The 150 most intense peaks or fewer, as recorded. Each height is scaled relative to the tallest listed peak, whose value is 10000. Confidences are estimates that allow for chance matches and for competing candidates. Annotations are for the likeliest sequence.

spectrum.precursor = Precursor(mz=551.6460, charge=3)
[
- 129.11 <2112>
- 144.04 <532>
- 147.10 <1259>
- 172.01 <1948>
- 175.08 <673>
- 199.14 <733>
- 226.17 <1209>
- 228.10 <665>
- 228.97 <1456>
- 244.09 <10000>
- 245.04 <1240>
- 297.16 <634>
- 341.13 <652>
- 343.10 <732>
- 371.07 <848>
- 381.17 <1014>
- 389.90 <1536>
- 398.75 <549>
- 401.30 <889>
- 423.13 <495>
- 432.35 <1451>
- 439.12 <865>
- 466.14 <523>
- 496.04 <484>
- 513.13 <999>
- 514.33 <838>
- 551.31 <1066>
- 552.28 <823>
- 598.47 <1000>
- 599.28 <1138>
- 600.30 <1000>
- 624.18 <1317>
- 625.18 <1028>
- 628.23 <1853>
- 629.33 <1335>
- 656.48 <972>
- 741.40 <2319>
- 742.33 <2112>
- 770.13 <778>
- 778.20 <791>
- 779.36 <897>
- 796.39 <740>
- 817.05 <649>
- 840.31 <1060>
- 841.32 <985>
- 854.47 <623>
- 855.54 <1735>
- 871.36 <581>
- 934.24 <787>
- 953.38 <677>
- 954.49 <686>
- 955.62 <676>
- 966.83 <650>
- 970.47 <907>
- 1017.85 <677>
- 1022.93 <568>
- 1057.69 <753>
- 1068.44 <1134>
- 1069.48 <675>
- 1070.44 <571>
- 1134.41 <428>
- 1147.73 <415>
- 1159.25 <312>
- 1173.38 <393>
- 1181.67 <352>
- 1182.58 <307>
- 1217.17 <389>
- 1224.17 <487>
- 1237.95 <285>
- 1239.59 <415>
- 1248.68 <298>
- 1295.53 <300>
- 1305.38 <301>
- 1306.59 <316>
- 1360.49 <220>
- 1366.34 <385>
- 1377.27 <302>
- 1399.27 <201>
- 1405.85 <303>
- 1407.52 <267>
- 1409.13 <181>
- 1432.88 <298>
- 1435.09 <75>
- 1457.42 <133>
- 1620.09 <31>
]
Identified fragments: y1 147.10 | y2 244.09 | y5 600.30 | y8 970.47 | y10++ 599.28 | y11++ 656.48 | y13++ 741.40 | y14++ 770.13 | b2 172.01 | b3 228.97 | y1-H2O 129.11 | y2-H2O 226.17 | y3-H2O 341.13 | b5-H2O 439.12 | a2 144.04
Potential peptides:
1. NGGLDLIEQLIKDPK	0.99
Share of listed intensity explained: 36%
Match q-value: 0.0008

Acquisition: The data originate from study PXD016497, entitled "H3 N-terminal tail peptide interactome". Origin (species): Xenopus laevis. The sample: material: egg extract; extract: biotinylated H3.3 N-terminal tail peptide pull-down, streptavidin beads. Peptides were generated by digestion with trypsin. Measured on Orbitrap Fusion (HCD). The fragment scans are low resolution (about ±0.5 m/z).